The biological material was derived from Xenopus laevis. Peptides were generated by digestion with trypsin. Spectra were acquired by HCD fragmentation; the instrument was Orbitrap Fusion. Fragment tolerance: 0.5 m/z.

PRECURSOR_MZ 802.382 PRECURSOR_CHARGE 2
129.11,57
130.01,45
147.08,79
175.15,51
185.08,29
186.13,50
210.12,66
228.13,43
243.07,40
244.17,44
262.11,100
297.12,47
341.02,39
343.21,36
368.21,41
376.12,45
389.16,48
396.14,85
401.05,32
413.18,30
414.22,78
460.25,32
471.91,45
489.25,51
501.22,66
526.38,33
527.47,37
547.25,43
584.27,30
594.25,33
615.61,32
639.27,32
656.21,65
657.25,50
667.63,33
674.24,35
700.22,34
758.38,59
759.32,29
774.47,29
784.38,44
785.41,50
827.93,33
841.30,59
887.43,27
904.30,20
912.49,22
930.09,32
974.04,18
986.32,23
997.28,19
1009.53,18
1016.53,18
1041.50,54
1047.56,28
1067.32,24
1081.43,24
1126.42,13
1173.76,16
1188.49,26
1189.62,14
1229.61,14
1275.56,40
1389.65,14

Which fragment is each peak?
147.08 [y1 +Q] | 262.11 [y2 +D] | 376.12 [y3 +N] | 489.25 [y4 +L] | 674.24 [y6 +GQ] | 904.30 [y8 +TE] | 186.13 [b2 +GQ] | 243.07 [b3 +G] | 413.18 [b5 +AV] | 700.22 [b8 +STV] | 129.11 [y1-H2O] | 887.43 [y8-NH3] | 297.12 [b4-NH3] | 584.27 [b7-NH3] | 912.49 [b10-H2O]

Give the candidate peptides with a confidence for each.
* GQGAVSTVTEGQLNDQ, 99%

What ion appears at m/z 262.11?
The signal at m/z 262.11 corresponds to y2, namely the last 2 residues (DQ), charge 1+.

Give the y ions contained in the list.
y1, y2, y3, y4, y6 and y8.

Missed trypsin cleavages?
Zero.